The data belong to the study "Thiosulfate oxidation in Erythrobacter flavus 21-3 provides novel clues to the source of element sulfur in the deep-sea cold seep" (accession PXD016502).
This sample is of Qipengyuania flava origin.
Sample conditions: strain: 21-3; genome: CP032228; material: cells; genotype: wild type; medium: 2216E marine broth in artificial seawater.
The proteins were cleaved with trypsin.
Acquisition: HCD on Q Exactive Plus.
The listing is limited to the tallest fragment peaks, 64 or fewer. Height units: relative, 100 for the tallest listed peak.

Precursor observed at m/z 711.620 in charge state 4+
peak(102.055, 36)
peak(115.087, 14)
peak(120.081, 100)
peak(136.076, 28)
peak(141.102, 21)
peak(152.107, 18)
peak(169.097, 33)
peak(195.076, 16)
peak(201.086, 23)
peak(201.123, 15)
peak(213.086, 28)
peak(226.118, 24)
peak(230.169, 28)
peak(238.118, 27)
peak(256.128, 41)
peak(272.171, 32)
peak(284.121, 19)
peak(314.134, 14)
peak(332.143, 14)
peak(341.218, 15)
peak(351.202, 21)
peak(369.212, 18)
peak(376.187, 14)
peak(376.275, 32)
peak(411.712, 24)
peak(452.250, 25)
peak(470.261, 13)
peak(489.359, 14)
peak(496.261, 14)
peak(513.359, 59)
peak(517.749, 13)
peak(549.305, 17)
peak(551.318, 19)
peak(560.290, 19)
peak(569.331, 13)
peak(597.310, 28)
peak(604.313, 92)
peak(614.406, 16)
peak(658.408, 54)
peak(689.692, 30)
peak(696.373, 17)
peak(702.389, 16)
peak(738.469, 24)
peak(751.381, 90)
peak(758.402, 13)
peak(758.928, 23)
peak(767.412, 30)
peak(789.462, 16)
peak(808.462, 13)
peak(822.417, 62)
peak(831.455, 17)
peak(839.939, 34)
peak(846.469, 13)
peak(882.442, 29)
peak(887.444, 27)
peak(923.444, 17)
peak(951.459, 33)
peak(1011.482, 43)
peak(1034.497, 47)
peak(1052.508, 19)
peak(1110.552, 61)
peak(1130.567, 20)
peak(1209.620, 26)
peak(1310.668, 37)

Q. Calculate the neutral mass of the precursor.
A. The calculation (m/z − 1.00728) × 4 returns 2842.451 Da.

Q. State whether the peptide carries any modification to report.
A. Yes, it has a TMT 6/10/11-plex tag on the N-terminus.

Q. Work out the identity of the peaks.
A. 272.171 -> y2+; 496.261 -> y4+; 597.310 -> y5+; 696.373 -> y6+; 767.412 -> y7+; 882.442 -> y8+; 1011.482 -> y9+; 1110.552 -> y10+; 1209.620 -> y11+; 1310.668 -> y12+; 839.939 -> y16++; 560.290 -> y16+++; 604.313 -> b4+; 751.381 -> b5+; 822.417 -> b6+; 951.459 -> b7+; 1052.508 -> b8+; 1034.497 -> b8-H2O+; 141.102 -> PA-CO internal; 169.097 -> PA internal; 201.086 -> AE internal; 201.123 -> SI internal; 238.118 -> PAS-H2O internal; 256.128 -> PAS internal; 369.212 -> LPAS internal; 470.261 -> PASIT internal; 569.331 -> PASITV internal; 102.055 -> immonium E; 120.081 -> immonium F; 230.169 -> tag ion

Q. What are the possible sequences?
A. {"(+229.16)-ASSEFAETLPASITVVEDAVTSHPR": 0.99}